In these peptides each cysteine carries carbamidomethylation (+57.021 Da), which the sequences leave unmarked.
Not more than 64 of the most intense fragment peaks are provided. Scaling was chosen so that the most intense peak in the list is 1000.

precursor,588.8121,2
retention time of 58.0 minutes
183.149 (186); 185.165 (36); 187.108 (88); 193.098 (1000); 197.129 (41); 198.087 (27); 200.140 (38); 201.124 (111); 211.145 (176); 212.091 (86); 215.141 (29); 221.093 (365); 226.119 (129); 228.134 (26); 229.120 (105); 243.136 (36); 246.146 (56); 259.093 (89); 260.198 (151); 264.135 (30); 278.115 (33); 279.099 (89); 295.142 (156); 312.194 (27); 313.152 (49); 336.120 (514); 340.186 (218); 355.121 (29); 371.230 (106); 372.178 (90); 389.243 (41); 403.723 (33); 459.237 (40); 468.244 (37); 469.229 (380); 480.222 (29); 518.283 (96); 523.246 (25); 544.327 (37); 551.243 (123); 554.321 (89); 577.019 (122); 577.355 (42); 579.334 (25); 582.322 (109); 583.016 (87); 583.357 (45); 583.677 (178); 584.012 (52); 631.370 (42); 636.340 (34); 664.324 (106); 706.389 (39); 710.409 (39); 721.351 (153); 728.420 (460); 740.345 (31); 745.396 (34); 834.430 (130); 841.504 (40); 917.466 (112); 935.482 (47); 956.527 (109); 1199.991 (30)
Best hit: GYDLPLEELK
ID confidence: secure, 99%
Modifications: none | Elemental formula: C54H85N11O18 | Calculated monoisotopic mass: 1175.6074 Da | Intensity explained: 63% | Cleavages seen: 7 of 9 | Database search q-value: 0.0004 | Specificity: one end was not made by the enzyme
Peak assignments: 183.149: internal LP-28 | 193.098: a2 | 201.124: internal DL-28 | 211.145: internal LP | 215.141: internal LE-28 | 221.093: b2 | 229.120: internal DL | 243.136: internal LE | 259.093: internal EE | 260.198: y2 | 279.099: internal YD | 336.120: b3 | 340.186: internal PLE | 371.230: y3-18 | 372.178: internal LEE | 389.243: y3 | 469.229: internal PLEE | 518.283: y4 | 631.370: y5 | 710.409: y6-18 | 728.420: y6 | 841.504: y7 | 956.527: y8

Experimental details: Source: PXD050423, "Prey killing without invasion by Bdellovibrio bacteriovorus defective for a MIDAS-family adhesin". Conditions of this sample: organism: Escherichia coli prey with Bdellovibrio bacteriovorus predator; strain: B. bacteriovorus HD100 Δbd0875 on E. coli S17-1; material: empty bdelloplasts enriched by Percoll gradient; genotype: predator deletion of bd0875 (MIDAS adhesin). Digestion enzyme: trypsin. MS/MS on Q Exactive, fragmentation by HCD.